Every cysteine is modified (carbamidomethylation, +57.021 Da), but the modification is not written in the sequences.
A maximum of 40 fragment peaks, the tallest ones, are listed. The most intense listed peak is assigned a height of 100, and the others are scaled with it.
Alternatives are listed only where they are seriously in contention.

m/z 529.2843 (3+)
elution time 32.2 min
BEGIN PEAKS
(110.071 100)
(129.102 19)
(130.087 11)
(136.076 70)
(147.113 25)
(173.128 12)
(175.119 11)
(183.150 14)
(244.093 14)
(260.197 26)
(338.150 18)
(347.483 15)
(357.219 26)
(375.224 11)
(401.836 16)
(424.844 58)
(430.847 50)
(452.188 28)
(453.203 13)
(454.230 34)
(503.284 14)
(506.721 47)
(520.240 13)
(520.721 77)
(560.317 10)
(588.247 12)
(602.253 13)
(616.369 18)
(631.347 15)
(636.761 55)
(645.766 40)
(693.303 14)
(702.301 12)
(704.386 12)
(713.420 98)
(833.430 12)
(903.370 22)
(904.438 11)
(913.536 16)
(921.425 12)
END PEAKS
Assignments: 147.113 y1; 375.224 y3; 704.386 y6; 833.430 y7; 129.102 y1-H2O; 130.087 y1-NH3; 357.219 y3-H2O
Candidates: {"EKEPVVAETVEEVK": "very likely"}
Calculated mass: 1584.8247 Da
Share of listed intensity explained: 11%
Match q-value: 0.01
Precursor neutral mass: 1584.831 Da
Order taken from the database: E1-A7, T9-E11, E12-V13
Looks chimeric with: HGEQHEGQHYSIPLQDLK [z=4] - 260.197 y2; 452.188 b4; 503.284 y4; 616.369 y5; 713.420 y6; 903.370 b8; 913.536 y8

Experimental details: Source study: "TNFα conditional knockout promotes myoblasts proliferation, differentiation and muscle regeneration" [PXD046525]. The sample material stems from Mus musculus. The sample: material: primary myoblasts; genotype: floxed control (Tnf flox); time: 2 days differentiation; extract: cytoplasmic protein fraction. Proteins were proteolysed with trypsin. Fragmentation was carried out by HCD, with Orbitrap Exploris 480 as the instrument.